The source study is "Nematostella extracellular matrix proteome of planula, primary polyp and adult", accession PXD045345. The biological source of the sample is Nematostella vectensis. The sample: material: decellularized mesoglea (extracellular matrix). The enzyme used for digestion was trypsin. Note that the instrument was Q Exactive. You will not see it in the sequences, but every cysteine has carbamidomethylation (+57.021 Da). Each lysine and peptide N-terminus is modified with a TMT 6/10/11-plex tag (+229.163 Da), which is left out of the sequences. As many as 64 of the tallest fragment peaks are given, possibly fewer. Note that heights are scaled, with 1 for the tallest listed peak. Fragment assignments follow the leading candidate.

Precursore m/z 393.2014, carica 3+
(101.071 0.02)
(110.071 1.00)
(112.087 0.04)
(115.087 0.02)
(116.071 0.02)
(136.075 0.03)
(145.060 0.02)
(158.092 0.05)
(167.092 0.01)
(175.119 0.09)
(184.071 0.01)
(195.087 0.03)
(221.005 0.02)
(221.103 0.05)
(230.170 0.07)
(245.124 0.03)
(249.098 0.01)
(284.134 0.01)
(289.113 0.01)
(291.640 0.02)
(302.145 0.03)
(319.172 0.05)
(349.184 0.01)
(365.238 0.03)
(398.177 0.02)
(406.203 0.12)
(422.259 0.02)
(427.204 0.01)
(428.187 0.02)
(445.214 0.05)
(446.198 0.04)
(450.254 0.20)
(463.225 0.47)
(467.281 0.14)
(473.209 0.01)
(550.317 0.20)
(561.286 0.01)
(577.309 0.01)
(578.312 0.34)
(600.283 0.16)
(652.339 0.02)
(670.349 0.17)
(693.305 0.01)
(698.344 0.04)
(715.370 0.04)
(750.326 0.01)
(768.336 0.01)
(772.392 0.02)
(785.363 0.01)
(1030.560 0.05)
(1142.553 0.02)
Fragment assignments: 101.07 (imm(Q)); 110.07 (imm(H)); 112.09 (imm(R-NH3)); 136.08 (imm(Y)); 145.06 (internal GS); 158.09 (y1-NH3+); 167.09 (internal HG-CO); 175.12 (y1+); 195.09 (internal HG); 230.17 (tag ion); 245.12 (y2-NH3+); 289.11 (internal GSGS); 291.64 (y6-H2O++); 302.15 (y3-NH3+); 319.17 (y3+); 349.18 (b4-H2O++); 365.24 (a1+); 406.20 (y4+); 422.26 (a2+); 445.21 (y5-H2O+); 446.20 (y5-NH3+); 450.25 (b2+); 463.23 (y5+); 550.32 (a3+); 561.29 (b3-NH3+); 578.31 (b3+); 600.28 (y6+); 698.34 (b4-NH3+); 715.37 (b4+); 768.34 (y8-NH3+); 772.39 (b5+); 785.36 (y8+)
Peptide: YGQHGSGSR - very high, 99%
Error: -1.3 ppm; Bond coverage: 7 of 8; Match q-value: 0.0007; Source protein: Hornerin (HRNR, Q86YZ3); Taxon: Homo sapiens; Neutral mass: 1176.582 Da; Order taken from the database: G7-S8